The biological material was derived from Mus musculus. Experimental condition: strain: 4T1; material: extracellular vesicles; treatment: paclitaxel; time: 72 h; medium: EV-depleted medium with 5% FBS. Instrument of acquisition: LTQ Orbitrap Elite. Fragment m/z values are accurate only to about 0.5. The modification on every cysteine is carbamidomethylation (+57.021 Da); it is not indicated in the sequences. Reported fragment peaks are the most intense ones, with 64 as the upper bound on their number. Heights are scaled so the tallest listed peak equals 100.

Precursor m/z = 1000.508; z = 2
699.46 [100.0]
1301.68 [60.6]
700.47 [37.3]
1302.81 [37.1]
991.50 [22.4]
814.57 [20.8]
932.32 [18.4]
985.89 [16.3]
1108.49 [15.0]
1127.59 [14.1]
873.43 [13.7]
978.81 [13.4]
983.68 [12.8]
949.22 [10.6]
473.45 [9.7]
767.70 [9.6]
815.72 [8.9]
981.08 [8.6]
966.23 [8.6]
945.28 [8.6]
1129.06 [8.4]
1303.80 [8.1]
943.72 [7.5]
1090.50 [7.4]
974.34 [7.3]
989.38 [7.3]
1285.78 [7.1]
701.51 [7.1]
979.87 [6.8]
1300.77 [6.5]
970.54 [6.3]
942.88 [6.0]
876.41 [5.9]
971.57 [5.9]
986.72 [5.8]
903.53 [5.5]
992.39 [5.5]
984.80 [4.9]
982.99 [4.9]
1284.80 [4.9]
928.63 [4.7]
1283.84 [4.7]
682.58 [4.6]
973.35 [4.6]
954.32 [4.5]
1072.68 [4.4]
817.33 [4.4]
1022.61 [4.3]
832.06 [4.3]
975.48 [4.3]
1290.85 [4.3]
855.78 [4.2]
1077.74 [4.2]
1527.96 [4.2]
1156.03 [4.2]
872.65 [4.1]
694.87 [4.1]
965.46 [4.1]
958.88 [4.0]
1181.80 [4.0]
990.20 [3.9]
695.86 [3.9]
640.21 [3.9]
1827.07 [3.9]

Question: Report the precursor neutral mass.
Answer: The m/z less the proton mass (1.00728), all multiplied by 2, is 1999.001 Da.

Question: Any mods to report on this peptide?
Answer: Yes, it has ammonia loss on the N-terminus.

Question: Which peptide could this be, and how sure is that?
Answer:
1. (-nh3)-QILEENYGQKDPEKVAR: 99%

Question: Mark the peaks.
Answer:
| m/z | ion |
|---|---|
| 473.45 | y4 |
| 699.46 | y6 |
| 700.47 | y6 isotope |
| 767.70 | y13++ |
| 814.57 | y7 |
| 815.72 | y7 isotope |
| 832.06 | y14++ |
| 873.43 | b7 |
| 945.28 | y16++ |
| 991.50 | p-H2O++ |
| 1127.59 | y10 |
| 1283.84 | b11-H2O |
| 1284.80 | b11-NH3 |
| 1290.85 | y11 |
| 1301.68 | b11 |
| 1302.81 | b11 isotope |

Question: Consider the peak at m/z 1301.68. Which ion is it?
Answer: The annotation at m/z 1301.68 is b11, which stands for the first 11 residues (QILEENYGQKD), charge 1+.

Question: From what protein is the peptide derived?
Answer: Farnesyl pyrophosphate synthase (Fdps, Q920E5), residues 284 to 300.

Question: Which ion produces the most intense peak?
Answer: m/z 699.46 is identified as y6, representing the last 6 residues (PEKVAR), charge 1+.